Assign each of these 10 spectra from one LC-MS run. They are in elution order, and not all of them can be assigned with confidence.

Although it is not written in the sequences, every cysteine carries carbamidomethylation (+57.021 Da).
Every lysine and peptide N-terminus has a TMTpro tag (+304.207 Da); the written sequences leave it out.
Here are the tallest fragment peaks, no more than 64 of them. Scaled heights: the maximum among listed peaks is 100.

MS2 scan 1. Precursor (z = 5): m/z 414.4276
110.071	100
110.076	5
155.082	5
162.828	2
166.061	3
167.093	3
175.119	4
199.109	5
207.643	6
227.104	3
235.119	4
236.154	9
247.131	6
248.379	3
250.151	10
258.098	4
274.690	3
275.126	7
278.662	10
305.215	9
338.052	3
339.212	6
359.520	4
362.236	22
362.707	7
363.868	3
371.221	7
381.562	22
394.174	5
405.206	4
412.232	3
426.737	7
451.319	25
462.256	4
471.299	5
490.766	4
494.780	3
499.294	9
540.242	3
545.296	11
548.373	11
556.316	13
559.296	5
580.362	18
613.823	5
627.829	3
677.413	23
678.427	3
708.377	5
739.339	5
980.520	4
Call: GHGPAQAGHHHPEK
Assignment confidence: 0.99
Lower-ranked matches: none close
Monoisotopic mass: 2067.1008 Da; Precursor error: +0.4 ppm; Intensity explained: 70%; Observed mass: 2067.102 Da
Peak annotations: 110.07 [H immonium], 155.08 [GP internal], 199.11 [PE-CO internal], 227.10 [PE internal], 235.12 [HP internal], 247.13 [HH-CO internal], 250.15 [b2++], 275.13 [HH internal], 278.66 [b3++], 305.22 [whole tag], 339.21 [y3++], 362.24 [b1+], 362.71 [b5++], 426.74 [b6++], 451.32 [y1+], 462.26 [b7++], 471.30 [a2+], 490.77 [b8++], 499.29 [b2+], 556.32 [b3+], 559.30 [b9++], 580.36 [y2+], 627.83 [b10++], 677.41 [y3+], 708.38 [y10++], 980.52 [b8+]

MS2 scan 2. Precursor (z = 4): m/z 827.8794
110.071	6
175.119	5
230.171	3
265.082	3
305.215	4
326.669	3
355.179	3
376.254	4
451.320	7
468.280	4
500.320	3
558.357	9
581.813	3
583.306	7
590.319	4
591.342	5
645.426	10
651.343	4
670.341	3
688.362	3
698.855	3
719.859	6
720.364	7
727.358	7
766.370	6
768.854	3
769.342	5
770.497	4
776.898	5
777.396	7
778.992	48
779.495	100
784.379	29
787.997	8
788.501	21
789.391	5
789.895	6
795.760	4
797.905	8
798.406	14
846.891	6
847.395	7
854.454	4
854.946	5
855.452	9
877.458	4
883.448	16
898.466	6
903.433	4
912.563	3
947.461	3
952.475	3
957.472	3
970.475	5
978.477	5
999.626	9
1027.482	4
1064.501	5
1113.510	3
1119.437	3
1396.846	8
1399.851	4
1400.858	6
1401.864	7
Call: YDSGGVSNGDCSLGVSGDEARAS(ph)PTRGPR
Assignment confidence: 0.70
Lower-ranked matches: YDSGGVSNGDCSLGVSGDEARASPT(ph)RGPR (0.15)
Positional isomers that this scan does not fully resolve.
Observed mass: 3307.488 Da
Peak annotations (first sequence): 175.12 [y1+], 305.22 [whole tag], 468.28 [b1+], 583.31 [b2+], 590.32 [y11-H3PO4++], 670.34 [b3+], 719.86 [y14-H3PO4++], 720.36 [y14-H3PO4++ isotope], 727.36 [b4+], 766.37 [b5-H2O+], 768.85 [y14++], 784.38 [b5+], 797.91 [y16-H3PO4++], 798.41 [y16-H3PO4++ isotope], 846.89 [y16++], 847.40 [y16++ isotope], 854.45 [y17-H3PO4++], 855.45 [a6+], 883.45 [b6+], 903.43 [y17++], 952.48 [b7-H2O+], 970.48 [b7+]

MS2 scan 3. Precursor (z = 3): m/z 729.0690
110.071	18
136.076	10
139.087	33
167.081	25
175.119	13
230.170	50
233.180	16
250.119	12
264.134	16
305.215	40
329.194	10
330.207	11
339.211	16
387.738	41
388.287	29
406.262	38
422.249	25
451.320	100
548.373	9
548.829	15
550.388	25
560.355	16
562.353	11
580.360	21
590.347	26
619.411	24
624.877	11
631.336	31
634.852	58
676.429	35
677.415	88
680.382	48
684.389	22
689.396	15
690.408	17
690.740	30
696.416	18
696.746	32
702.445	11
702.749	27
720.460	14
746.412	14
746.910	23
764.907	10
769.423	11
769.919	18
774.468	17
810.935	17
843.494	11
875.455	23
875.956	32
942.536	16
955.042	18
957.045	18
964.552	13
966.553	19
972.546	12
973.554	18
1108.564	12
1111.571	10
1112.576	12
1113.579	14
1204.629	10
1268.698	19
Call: KETEGDVTS(ph)VK
Assignment confidence: 0.95
Lower-ranked matches: none close
Monoisotopic mass: 2184.1861 Da; Precursor error: -0.4 ppm; Intensity explained: 27%; Observed mass: 2184.185 Da
Peak annotations: 305.22 [whole tag], 451.32 [y1+], 548.83 [b4++], 550.39 [y2+], 619.41 [y3-H3PO4+], 634.85 [b6++], 684.39 [b7++], 696.42 [prec-H3PO4+++], 696.75 [prec-H3PO4+++ isotope], 720.46 [y4-H3PO4+], 769.42 [b9-H3PO4++], 769.92 [b9-H3PO4++ isotope], 1268.70 [b6+]

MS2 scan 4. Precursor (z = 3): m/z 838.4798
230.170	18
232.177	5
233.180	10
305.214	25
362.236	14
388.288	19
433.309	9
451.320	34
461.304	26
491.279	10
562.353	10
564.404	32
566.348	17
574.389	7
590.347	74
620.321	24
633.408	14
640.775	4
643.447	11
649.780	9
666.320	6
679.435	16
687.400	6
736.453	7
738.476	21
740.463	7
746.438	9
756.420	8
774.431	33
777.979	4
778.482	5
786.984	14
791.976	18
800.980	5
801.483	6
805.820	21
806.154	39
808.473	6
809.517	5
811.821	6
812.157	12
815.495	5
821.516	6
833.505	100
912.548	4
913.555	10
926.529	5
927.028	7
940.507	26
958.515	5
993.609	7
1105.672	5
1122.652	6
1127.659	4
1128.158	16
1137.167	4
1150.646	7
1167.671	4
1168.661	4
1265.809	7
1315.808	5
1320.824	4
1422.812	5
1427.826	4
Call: GVEPSPS(ph)PIKPGDIK
Assignment confidence: 0.99
Lower-ranked matches: none close
Monoisotopic mass: 2512.4124 Da; Precursor error: +2.1 ppm; Intensity explained: 69%; Observed mass: 2512.418 Da
Peak annotations: 305.21 [whole tag], 362.24 [b1+], 433.31 [a2+], 451.32 [y1+], 461.30 [b2+], 562.35 [a3+], 564.40 [y2+], 590.35 [b3+], 633.41 [y6++], 643.45 [PIK internal], 679.44 [y3+], 687.40 [b4+], 736.45 [y4+], 738.48 [y8++], 746.44 [a5+], 756.42 [b5-H2O+], 774.43 [b5+], 791.98 [b10-H3PO4++], 805.82 [prec-H3PO4+++], 806.15 [prec-H3PO4+++ isotope], 815.50 [y5-H2O+], 821.52 [y10-H3PO4++], 833.51 [y5+], 912.55 [PIKPGD internal], 913.56 [y12-H3PO4++], 926.53 [b13-H3PO4++], 927.03 [b13-H3PO4++ isotope], 940.51 [b7-H3PO4+], 1150.65 [b9-H3PO4+], 1265.81 [y6+]

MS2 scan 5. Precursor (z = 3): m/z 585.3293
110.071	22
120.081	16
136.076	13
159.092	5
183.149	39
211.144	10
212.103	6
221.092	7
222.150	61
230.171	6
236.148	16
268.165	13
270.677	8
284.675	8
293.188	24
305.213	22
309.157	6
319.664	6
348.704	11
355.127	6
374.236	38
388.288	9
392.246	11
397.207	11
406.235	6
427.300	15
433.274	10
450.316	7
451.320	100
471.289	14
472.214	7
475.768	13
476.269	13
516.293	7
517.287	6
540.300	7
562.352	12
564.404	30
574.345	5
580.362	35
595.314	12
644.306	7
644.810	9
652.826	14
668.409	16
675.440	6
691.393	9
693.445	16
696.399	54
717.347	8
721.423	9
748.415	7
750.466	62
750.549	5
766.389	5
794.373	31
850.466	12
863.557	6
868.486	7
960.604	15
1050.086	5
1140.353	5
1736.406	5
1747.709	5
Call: S(ph)PPQPLGELK
Assignment confidence: 0.99
Lower-ranked matches: none close
Monoisotopic mass: 1752.9672 Da; Precursor error: -0.7 ppm; Intensity explained: 39%; Observed mass: 1752.966 Da
Peak annotations: 268.17 [PLG internal], 305.21 [whole tag], 397.21 [PLGE internal], 451.32 [y1+], 471.29 [b2-H3PO4+], 472.21 [b1+], 564.40 [y2+], 675.44 [y3-H2O+], 693.45 [y3+], 696.40 [b4-H3PO4+], 750.47 [y4+], 794.37 [b4+], 863.56 [y5+], 960.60 [y6+]

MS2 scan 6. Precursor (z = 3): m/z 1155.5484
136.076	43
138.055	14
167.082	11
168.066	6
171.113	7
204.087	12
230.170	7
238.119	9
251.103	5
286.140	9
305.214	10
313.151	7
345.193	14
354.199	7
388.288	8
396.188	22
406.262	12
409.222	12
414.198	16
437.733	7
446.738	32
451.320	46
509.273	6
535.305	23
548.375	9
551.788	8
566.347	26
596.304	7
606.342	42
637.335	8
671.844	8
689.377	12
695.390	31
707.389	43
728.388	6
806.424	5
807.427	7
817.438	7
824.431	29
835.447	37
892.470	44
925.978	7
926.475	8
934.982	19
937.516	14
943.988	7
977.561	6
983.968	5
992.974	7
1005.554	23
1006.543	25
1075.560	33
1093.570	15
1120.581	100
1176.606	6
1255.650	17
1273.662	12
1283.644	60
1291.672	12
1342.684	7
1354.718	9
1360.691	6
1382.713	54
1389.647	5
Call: TEATQGLDYVPSAGTIS(ph)PTSS(ph)LEEDK
Assignment confidence: 0.75
Lower-ranked matches: TEATQGLDYVPS(ph)AGTISPTSS(ph)LEEDK (0.10); TEATQGLDYVPSAGT(ph)ISPTSS(ph)LEEDK (0.05); TEATQGLDYVPSAGTIS(ph)PTS(ph)SLEEDK (0.05)
Positional isomers that this scan does not fully resolve.
Observed mass: 3463.623 Da
Peak annotations (first sequence): 136.08 [Y immonium], 171.11 [GL internal], 286.14 [GLD internal], 305.21 [whole tag], 313.15 [PSAG internal], 406.26 [b1+], 414.20 [QGLD internal], 451.32 [y1+], 535.31 [b2+], 566.35 [y2+], 606.34 [b3+], 689.38 [b4-H2O+], 695.39 [y3+], 707.39 [b4+], 806.42 [y4-H2O+], 817.44 [b5-H2O+], 824.43 [y4+], 835.45 [b5+], 892.47 [b6+], 937.52 [y5+], 977.56 [a7+], 992.97 [y16-H3PO4++], 1005.55 [b7+], 1006.54 [y6-H3PO4+], 1093.57 [y7-H3PO4+], 1120.58 [b8+], 1255.65 [a9+], 1283.64 [b9+], 1291.67 [y9-H3PO4+], 1354.72 [a10+], 1382.71 [b10+], 1389.65 [y9+]

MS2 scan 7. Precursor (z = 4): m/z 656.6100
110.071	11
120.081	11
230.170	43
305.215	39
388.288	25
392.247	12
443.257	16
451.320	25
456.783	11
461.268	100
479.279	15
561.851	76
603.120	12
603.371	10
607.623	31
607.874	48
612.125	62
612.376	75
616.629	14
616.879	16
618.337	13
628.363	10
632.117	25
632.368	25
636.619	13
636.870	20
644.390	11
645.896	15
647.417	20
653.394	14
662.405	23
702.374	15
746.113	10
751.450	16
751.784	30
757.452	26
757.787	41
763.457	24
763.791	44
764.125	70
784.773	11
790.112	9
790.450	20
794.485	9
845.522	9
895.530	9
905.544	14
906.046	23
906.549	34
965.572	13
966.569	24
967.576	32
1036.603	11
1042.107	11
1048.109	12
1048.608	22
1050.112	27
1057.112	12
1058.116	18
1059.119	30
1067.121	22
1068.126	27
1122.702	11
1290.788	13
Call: SS(ph)PFKVS(ph)PLTFGRK
Assignment confidence: 0.90
Lower-ranked matches: none close
Monoisotopic mass: 2622.4158 Da; Precursor error: -1.9 ppm; Intensity explained: 27%; Observed mass: 2622.411 Da
Peak annotations: 120.08 [F immonium], 305.22 [whole tag], 392.25 [b1+], 451.32 [y1+], 456.78 [y5++], 461.27 [b2-H3PO4+], 561.85 [y7++], 618.34 [b5++], 632.12 [prec-H3PO4++++], 632.37 [prec-H3PO4++++ isotope], 645.90 [y9-H3PO4++], 647.42 [y3-NH3+], 794.49 [y4-NH3+], 895.53 [y5-NH3+], 1122.70 [y7+], 1290.79 [y9-H3PO4+]

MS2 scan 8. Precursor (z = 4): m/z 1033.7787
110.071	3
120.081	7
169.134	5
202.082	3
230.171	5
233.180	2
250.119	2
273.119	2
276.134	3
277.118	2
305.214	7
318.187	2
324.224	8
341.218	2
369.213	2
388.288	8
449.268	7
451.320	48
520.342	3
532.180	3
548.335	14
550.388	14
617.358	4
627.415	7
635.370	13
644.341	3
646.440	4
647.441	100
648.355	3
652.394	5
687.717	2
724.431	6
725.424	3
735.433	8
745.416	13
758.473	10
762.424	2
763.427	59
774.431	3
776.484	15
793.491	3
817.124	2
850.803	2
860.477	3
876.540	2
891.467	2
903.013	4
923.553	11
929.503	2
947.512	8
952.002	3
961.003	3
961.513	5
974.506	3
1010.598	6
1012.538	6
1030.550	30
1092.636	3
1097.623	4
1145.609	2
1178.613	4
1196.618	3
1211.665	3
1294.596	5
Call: GSVSQPST(ph)PS(ph)PPKPTGIFQTSANSSFEPVK
Assignment confidence: 0.85
Lower-ranked matches: other (0.15)
Monoisotopic mass: 4131.0788 Da; Precursor error: +1.7 ppm; Intensity explained: 80%; Observed mass: 4131.086 Da
Peak annotations: 120.08 [F immonium], 202.08 [NS internal], 273.12 [SAN internal], 276.13 [FQ internal], 277.12 [FE internal], 305.21 [whole tag], 324.22 [y3++], 369.21 [PTGI internal], 449.27 [b2+], 451.32 [y1+], 520.34 [a3+], 548.34 [b3+], 550.39 [y2+], 617.36 [b4-H2O+], 627.42 [PPK internal], 635.37 [b4+], 644.34 [PTGIFQ internal], 647.44 [y3+], 735.43 [a5+], 745.42 [b5-H2O+], 758.47 [y4-H2O+], 763.43 [b5+], 776.48 [y4+], 860.48 [b6+], 891.47 [PS(ph)PPK internal], 923.55 [y5+], 929.50 [b7-H2O+], 947.51 [b7+], 961.00 [b13-H3PO4++], 961.51 [b13-H3PO4++ isotope], 1030.55 [b8-H3PO4+], 1097.62 [y7+], 1211.67 [y8+], 1294.60 [b10-H3PO4+]

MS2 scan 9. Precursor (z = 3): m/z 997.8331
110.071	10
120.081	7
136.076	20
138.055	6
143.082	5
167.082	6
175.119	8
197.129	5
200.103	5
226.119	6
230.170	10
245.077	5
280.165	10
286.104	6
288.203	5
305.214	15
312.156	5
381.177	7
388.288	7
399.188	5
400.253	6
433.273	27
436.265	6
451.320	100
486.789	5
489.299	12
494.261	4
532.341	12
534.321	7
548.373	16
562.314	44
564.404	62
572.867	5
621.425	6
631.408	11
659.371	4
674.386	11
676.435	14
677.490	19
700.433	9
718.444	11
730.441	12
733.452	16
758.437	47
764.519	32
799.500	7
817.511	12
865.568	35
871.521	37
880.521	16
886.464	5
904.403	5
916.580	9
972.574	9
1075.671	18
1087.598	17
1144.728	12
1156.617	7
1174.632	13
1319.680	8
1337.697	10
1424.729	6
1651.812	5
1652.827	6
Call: QEPVITDSYSGST(ph)PS(ph)ITSLIK
Assignment confidence: 0.70
Lower-ranked matches: QEPVITDSYSGS(ph)TPS(ph)ITSLIK (0.25)
Positional isomers that this scan does not fully resolve.
Observed mass: 2990.477 Da
Peak annotations (first sequence): 136.08 [Y immonium], 197.13 [PV internal], 305.21 [whole tag], 433.27 [b1+], 451.32 [y1+], 534.32 [a2+], 562.31 [b2+], 564.40 [y2+], 572.87 [y8-H3PO4++], 659.37 [b3+], 677.49 [y3+], 730.44 [a4+], 758.44 [b4+], 764.52 [y4+], 865.57 [y5+], 871.52 [b5+], 972.57 [b6+], 1087.60 [b7+], 1144.73 [y8-H3PO4+], 1156.62 [b8-H2O+], 1174.63 [b8+], 1319.68 [b9-H2O+], 1337.70 [b9+], 1424.73 [b10+], 1651.81 [b13-H3PO4+], 1652.83 [b13-H3PO4+ isotope]

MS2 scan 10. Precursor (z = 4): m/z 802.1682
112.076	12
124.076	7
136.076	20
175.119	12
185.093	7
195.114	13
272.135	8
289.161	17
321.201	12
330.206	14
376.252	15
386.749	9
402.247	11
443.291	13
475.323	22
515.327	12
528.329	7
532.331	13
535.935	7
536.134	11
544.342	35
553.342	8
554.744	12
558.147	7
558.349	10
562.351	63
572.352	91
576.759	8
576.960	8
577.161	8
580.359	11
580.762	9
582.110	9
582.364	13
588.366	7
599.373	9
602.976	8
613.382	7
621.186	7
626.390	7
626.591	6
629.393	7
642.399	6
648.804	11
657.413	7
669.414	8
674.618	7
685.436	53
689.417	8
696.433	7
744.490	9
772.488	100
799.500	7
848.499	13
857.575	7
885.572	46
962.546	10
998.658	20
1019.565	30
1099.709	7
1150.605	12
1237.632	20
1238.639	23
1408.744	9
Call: AVSPLLLTT(ph)TNSSEGLSMGNYIGLINR
Assignment confidence: 0.45
Lower-ranked matches: AVSPLLLTTT(ph)NSSEGLSMGNYIGLINR (0.25); AVSPLLLTTTNS(ph)SEGLSMGNYIGLINR (0.10); AVSPLLLTTTNSS(ph)EGLSMGNYIGLINR (0.10)
Positional isomers that this scan does not fully resolve.
Observed mass: 3204.644 Da
Peak annotations (first sequence): 136.08 [Y immonium], 175.12 [y1+], 185.09 [SP internal], 272.14 [y2-NH3+], 289.16 [y2+], 376.25 [b1+], 402.25 [y3+], 475.32 [b2+], 515.33 [y4+], 544.34 [b3-H2O+], 562.35 [b3+], 572.35 [y5+], 685.44 [y6+], 744.49 [a5+], 772.49 [b5+], 848.50 [y7+], 857.58 [a6+], 885.57 [b6+], 962.55 [y8+], 998.66 [b7+], 1019.57 [y9+], 1099.71 [b8+], 1150.61 [y10+], 1237.63 [y11+], 1238.64 [y11+ isotope]

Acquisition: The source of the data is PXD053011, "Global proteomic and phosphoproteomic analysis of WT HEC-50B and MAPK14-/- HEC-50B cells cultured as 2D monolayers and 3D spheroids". The sample is from Homo sapiens. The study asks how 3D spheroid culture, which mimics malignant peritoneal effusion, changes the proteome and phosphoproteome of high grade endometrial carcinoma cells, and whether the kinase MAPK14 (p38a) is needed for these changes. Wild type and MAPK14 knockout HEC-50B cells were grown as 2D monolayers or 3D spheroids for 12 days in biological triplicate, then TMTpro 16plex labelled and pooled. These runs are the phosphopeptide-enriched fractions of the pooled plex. Sample conditions: strain: HEC-50B; material: cells; time: 12 days culture; extract: phosphopeptides (Fe-NTA enrichment); mixed conditions: wild type and MAPK14 knockout, 2D monolayer and 3D spheroid; fraction: 1. Digestion protease: trypsin. Instrument and fragmentation method: Orbitrap Exploris 480, HCD.